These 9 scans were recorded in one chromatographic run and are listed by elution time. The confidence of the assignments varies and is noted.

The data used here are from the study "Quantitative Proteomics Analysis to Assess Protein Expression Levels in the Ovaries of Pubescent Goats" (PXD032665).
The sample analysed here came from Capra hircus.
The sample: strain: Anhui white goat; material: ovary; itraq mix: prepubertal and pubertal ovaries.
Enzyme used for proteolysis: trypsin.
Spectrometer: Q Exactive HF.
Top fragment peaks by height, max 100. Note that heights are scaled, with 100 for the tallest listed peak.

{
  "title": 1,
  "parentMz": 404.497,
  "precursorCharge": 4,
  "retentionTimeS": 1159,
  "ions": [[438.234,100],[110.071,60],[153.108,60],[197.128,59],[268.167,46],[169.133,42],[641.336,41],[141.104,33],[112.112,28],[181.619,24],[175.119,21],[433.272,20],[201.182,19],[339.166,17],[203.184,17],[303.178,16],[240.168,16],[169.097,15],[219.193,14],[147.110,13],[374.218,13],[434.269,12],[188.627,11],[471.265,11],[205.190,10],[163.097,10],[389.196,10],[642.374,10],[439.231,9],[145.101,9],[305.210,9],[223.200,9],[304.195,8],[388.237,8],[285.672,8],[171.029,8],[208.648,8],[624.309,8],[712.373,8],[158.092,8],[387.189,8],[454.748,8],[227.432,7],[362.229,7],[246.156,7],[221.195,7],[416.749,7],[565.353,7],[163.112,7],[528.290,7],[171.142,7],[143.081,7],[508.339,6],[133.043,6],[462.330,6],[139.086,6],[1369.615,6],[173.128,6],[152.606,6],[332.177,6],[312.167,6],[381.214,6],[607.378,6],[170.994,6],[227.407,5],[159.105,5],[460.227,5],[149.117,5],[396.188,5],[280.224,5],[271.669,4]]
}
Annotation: none made
Proposed sequence: not identified
Neutral mass: 1613.959 Da

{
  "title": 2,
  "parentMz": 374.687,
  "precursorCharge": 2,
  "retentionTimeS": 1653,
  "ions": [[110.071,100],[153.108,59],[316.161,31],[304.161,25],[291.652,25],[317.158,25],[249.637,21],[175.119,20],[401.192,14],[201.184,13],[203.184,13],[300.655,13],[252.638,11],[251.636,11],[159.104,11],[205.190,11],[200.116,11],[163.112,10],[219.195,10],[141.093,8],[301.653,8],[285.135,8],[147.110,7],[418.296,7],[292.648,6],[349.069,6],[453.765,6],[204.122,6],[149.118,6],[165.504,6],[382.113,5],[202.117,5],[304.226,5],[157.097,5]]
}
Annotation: none made
Proposed sequence: no confident match
Neutral mass: 747.359 Da

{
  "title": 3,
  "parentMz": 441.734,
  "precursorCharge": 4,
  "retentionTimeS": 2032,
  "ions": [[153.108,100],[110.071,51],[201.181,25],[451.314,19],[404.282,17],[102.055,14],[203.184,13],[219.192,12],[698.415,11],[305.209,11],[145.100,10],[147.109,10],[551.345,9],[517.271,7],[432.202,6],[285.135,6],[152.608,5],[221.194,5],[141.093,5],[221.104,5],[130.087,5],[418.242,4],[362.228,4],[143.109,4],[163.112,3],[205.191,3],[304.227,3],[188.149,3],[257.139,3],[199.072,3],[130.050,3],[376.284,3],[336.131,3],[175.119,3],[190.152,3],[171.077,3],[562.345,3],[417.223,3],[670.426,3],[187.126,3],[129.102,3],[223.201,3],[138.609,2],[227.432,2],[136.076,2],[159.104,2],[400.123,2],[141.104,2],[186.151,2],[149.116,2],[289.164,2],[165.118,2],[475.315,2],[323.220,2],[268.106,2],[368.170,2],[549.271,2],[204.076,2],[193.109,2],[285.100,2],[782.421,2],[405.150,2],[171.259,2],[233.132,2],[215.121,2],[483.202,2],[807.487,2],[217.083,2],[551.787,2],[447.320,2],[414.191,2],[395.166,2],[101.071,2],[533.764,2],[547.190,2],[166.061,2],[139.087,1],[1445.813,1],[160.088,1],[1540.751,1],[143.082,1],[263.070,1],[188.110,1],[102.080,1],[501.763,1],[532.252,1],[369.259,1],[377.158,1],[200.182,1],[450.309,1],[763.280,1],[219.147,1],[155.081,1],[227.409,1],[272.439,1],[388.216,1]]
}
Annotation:
y1 +K[+304.2054]	451.314
y4 +DSE	782.421
y6^2 +HM[+15.9949]	533.764
b1 +[+304.2054]-V	404.282
b2 +F	551.345
b3 +F	698.415
b4^2 +H	418.242
b6^2 +M[+15.9949]D	549.271
y2-18	562.345
y6-64^2	501.763
a1	376.284
a3	670.426
internal-FFH	432.202
immonium E	102.055
immonium H	110.071
Proposed sequence: [+304.2054]-VFFHM[+15.9949]DSEK[+304.2054] [leaning, 80%]
Neutral mass: 1762.907 Da

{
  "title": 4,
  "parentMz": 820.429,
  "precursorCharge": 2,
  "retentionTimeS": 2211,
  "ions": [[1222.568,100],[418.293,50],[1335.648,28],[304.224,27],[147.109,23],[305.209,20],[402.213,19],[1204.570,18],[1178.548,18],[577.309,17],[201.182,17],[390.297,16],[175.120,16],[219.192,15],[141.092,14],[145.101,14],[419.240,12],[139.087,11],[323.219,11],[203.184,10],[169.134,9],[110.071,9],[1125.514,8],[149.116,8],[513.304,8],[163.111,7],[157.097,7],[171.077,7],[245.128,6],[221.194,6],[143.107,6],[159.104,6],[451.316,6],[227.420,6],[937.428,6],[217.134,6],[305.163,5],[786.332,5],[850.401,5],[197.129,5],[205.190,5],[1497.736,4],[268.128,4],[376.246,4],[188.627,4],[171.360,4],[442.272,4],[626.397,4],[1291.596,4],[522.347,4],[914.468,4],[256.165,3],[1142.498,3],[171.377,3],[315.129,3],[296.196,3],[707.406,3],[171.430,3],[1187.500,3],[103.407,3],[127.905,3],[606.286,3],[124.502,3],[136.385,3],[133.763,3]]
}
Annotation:
y1 +R	175.120
y3 +PF	419.240
y5 +GT	577.309
y8 +GSE	850.401
y9 +S	937.428
y11 +ST	1125.514
y12 +P	1222.568
b1 +[+304.2054]-L	418.293
y2-17	305.163
y3-17	402.213
y12-18	1204.570
a1	390.297
internal-PF-28	217.134
internal-PF	245.128
Proposed sequence: [+304.2054]-LPSTSGSEGTPFR [fairly confident, 90%]
Backbone bonds with an ion: 7 of 12; Organism: Capra hircus; Neutral mass: 1638.843 Da

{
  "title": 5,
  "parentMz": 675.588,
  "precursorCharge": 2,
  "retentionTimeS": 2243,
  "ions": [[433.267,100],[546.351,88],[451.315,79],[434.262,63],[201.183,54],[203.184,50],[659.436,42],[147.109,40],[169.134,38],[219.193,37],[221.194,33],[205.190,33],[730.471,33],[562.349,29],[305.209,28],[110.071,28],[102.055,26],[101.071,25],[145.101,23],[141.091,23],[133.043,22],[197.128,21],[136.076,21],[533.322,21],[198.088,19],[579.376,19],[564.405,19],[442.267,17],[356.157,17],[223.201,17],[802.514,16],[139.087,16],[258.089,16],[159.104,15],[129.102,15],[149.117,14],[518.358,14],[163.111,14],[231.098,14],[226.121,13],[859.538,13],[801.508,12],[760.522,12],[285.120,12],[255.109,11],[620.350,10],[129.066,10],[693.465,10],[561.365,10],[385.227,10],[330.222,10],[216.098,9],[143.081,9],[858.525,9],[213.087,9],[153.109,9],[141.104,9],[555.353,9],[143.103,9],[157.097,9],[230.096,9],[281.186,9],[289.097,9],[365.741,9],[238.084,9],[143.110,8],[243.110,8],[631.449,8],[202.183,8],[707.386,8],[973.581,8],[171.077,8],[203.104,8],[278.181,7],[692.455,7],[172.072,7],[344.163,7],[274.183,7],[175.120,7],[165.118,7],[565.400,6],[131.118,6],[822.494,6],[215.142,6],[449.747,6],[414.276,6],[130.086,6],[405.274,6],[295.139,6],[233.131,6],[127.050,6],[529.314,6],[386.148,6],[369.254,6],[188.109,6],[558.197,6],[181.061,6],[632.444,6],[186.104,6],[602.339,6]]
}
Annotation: none made
Proposed sequence: no peptide assigned
Neutral mass: 1349.161 Da

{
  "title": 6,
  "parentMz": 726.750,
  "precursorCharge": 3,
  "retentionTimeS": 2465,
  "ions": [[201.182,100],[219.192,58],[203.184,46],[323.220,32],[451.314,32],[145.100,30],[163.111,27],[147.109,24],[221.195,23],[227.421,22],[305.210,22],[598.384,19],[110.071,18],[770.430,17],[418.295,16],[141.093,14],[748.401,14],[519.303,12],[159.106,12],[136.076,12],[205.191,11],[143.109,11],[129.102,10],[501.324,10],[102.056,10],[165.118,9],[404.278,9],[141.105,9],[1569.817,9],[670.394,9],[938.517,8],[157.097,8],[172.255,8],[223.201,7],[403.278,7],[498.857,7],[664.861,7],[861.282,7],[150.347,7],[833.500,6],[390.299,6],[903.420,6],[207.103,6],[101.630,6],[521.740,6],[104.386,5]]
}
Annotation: none made
Proposed sequence: unassigned
Neutral mass: 2177.228 Da

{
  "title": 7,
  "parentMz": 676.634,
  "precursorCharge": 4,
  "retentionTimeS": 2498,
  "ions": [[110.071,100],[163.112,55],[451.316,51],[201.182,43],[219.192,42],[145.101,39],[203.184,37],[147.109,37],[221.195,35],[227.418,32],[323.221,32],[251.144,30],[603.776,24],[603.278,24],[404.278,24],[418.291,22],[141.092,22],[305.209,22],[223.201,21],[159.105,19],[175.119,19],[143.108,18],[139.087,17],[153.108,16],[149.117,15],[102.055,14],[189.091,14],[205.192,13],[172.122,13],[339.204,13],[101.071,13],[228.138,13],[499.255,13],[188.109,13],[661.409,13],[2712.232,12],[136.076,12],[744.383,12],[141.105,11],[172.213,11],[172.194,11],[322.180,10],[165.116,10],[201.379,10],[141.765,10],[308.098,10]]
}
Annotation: none made
Proposed sequence: unknown
Neutral mass: 2702.507 Da

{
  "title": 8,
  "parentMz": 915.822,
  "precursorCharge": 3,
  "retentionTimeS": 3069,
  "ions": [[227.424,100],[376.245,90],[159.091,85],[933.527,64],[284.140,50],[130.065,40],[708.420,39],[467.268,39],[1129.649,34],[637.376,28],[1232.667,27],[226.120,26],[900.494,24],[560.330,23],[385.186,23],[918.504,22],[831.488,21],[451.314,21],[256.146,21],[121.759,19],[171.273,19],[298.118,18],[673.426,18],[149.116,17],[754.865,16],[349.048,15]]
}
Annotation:
y1 +K[+304.2054]	451.314
y3 +GE	637.376
y4 +A	708.420
y6 +PQ	933.527
y6^2	467.268
y8 +PV	1129.649
b1 +[+304.2054]-A	376.245
b3 +PS	560.330
b4 +L	673.426
b6 +AS	831.488
b7 +S	918.504
b9 +WQ	1232.667
b7-18	900.494
internal-QP	226.120
internal-PW-28	256.146
internal-PW	284.140
internal-PWT	385.186
immonium W	159.091
Proposed sequence: [+304.2054]-APSLASSWQPWTPVPQAGEK[+304.2054] [fairly confident, 90%]
Backbone bonds with an ion: 11 of 19; Neutral mass: 2744.444 Da

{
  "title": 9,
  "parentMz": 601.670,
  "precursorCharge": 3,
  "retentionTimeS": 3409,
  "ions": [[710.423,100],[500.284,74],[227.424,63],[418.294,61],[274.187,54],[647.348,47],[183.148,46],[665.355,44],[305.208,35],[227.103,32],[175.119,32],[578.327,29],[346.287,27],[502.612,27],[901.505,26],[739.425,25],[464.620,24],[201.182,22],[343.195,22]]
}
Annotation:
y1 +R	175.119
y2 +V	274.187
y4 +PE	500.284
y6 +PI	710.423
b1 +[+304.2054]-L	418.294
b2 +C[+57.0215]	578.327
b3 +S	665.355
b3-18	647.348
internal-PE	227.103
Proposed sequence: [+304.2054]-LC[+57.0215]SLLSDPIPEVR [fairly confident, 95%]
Backbone bonds with an ion: 7 of 12; Organism: Capra hircus; Neutral mass: 1801.988 Da